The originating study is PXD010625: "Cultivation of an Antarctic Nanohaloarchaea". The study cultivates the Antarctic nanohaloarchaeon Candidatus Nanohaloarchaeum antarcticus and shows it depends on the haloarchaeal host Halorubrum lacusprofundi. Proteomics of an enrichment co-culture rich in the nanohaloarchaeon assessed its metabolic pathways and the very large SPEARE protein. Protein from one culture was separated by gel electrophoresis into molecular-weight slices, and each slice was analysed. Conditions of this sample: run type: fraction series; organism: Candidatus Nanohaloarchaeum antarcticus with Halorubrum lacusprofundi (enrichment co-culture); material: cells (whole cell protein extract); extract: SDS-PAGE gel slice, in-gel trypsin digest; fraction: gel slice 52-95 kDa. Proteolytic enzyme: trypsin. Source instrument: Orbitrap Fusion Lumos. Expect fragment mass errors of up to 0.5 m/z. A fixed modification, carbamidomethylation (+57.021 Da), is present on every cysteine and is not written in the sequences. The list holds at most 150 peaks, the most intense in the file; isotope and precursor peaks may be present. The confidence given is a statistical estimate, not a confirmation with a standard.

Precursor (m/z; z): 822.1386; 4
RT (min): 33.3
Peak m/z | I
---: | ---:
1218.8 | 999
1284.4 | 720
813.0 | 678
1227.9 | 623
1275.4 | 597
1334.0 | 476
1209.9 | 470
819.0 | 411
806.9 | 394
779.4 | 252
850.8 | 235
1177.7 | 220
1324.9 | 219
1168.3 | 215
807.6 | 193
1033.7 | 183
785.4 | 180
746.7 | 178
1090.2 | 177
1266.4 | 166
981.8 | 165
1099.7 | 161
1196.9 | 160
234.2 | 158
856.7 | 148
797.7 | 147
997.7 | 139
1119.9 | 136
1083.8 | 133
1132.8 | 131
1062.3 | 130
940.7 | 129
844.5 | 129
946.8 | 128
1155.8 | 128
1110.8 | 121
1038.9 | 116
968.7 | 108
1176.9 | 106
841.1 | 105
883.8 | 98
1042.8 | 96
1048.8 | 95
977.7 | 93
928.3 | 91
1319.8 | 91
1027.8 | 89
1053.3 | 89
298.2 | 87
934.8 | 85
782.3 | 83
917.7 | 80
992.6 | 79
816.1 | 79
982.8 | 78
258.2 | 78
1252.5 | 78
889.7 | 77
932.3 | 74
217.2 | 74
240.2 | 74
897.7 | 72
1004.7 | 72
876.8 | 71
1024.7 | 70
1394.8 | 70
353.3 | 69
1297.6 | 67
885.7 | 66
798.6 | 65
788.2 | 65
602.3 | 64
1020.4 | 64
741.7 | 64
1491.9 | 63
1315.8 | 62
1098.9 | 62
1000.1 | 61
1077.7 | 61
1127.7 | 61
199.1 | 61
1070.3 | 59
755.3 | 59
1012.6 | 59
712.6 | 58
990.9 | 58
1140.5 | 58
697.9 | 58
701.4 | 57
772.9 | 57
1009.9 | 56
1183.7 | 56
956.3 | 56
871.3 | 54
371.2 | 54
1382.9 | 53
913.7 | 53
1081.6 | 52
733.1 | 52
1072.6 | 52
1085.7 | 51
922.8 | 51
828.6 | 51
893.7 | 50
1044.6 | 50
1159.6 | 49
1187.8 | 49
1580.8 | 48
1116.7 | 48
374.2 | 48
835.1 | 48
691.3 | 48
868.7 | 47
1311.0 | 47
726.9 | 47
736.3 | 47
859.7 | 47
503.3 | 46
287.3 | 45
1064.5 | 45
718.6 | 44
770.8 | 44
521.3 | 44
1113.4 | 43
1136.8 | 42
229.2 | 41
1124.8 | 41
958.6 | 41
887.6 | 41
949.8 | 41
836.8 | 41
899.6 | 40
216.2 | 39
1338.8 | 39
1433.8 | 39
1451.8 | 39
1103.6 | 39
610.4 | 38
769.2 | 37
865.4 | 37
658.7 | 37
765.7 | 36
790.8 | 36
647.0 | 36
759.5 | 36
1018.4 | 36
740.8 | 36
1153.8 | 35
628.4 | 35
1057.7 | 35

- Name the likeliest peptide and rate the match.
  EQLEGIEGHAHHIEHYLEDDTLVVESATN, 0.99

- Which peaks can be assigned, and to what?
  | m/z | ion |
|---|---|
| 234.2 | y2 |
| 258.2 | b2 |
| 371.2 | b3 |
| 521.3 | y5 |
| 701.4 | y7-18 |
| 819.0 | b21^3+ |
| 844.5 | y15-18^2+ |
| 997.7 | b17^2+ |
| 1062.3 | b18^2+ |
| 1064.5 | b10 |
| 1119.9 | b19^2+ |
| 1168.3 | b20-18^2+ |
| 1176.9 | b20^2+ |
| 1218.8 | b21-18^2+ |
| 1227.9 | b21^2+ |
| 1284.4 | b22^2+ |
| 1334.0 | b23^2+ |
| 1451.8 | b13 |
| 1580.8 | b14 |

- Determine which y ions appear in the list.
  y2 and y5.